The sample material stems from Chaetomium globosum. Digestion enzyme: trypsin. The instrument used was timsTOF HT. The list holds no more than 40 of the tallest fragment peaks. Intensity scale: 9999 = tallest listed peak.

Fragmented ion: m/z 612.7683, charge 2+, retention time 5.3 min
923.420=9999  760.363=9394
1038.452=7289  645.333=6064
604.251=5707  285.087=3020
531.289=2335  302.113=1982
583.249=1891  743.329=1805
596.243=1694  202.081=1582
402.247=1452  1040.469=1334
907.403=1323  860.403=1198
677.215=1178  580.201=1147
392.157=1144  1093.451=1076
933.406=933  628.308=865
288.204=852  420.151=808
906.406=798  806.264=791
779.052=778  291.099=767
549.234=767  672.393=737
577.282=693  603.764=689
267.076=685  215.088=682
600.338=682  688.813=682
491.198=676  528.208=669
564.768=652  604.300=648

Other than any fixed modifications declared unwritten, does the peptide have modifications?
No modification to report.

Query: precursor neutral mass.
Mass (neutral) 1223.522 Da, computed as (m/z − 1.00728) × 2.

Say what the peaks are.
288.204 → y2 +IR
402.247 → y3 +N
531.289 → y4 +E
645.333 → y5 +N
760.363 → y6 +D
923.420 → y7 +Y
1038.452 → y8 +D
302.113 → b2 +WD
580.201 → b4 +YD
628.308 → y5-NH3
743.329 → y6-NH3
906.406 → y7-NH3
677.215 → b5-NH3
806.264 → b6-NH3
603.764 → precursor-H2O^2
604.251 → precursor-NH3^2

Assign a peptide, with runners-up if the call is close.
* WDYDNENIR	very high

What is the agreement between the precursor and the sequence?
Computed m/z 612.7676, giving +1.1 ppm error.

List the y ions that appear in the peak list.
y2, y3, y4, y5, y6, y7 and y8.

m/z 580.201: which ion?
Ion: b4. m/z: 580.201. Corresponds to the first 4 residues (WDYD), charge 1+.